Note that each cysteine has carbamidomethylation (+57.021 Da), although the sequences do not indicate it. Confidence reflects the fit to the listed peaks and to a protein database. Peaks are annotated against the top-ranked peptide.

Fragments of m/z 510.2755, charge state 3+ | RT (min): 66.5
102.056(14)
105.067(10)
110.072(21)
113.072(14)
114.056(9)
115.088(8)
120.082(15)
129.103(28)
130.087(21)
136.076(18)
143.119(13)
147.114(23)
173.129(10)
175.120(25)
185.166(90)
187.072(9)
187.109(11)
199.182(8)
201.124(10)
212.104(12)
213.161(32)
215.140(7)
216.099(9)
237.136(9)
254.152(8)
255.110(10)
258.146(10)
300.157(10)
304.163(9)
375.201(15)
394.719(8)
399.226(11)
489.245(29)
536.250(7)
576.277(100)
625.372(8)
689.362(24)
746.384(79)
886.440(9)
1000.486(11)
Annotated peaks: {"y1": 175.120, "y2": 304.163, "y3": 375.201, "y4": 489.245, "y5": 576.277, "y6": 689.362, "y7": 746.384, "b2": 213.161, "b4": 399.226, "y8-NH3": 886.440, "y9-NH3": 1000.486, "a2": 185.166, "int(LS-CO)": 173.129, "int(EG)": 187.072, "int(LS)": 201.124, "int(GLS)": 258.146, "int(IEG)": 300.157, "imm. E": 102.056}
Candidate: VIEGINR(+0.98)GLSNAER
How sure: 0.95
Modified residues: citrullination on R7 | Intensity explained: 64% | Cleavages seen: 9 of 13 | Species: Homo sapiens | Neutral mass: 1527.805 Da

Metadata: Biological source: Homo sapiens. Sample conditions: material: saliva; clinical group: healthy. Cleavage enzyme: trypsin. Fragment ions were generated by HCD.